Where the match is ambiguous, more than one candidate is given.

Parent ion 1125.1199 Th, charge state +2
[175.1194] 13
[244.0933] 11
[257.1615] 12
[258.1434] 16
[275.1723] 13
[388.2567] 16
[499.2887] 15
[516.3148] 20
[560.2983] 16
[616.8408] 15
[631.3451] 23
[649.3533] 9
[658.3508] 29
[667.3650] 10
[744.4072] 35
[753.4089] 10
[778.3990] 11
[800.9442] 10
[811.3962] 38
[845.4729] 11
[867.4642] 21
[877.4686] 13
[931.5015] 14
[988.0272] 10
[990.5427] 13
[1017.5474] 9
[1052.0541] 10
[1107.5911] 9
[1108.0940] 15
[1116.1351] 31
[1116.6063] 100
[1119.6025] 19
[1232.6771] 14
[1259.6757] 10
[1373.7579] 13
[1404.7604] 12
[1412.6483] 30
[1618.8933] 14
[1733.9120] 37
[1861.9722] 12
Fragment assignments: 275.1723: y_2, 388.2567: y_3, 516.3148: y_4, 631.3451: y_5, 845.4729: y_7, 1017.5474: y_9, 1259.6757: y_11, 800.9442: y_14++, 649.3533: b_5, 778.3990: b_6, 877.4686: b_7, 990.5427: b_8, 1119.6025: b_9, 560.2983: b_9++, 1232.6771: b_10, 616.8408: b_10++, 667.3650: b_11++, 1404.7604: b_12, 753.4089: b_13++, 1618.8933: b_14, 1733.9120: b_15, 867.4642: b_15++, 1861.9722: b_16, 931.5015: b_16++, 988.0272: b_17++, 1052.0541: b_18++, 257.1615: y_2-H2O, 258.1434: y_2-NH3, 499.2887: y_4-NH3, 658.3508: b_11-H2O++, 744.4072: b_13-H2O++, 1116.6063: precursor-NH3++, 244.0933: DQ internal
First choice: QRVQHEVIELTATIDQLQK - moderate, 80%; or RQVQHEVIELTATIDQLQK - very low, 15%
The order of two neighbouring residues is in doubt.
Neutral mass: 2248.225 Da

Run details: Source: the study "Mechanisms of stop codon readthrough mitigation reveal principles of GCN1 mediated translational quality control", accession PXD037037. Organisms in this study: Caenorhabditis elegans and Homo sapiens. The proteins were cleaved with trypsin. Setup: Q Exactive HF, HCD.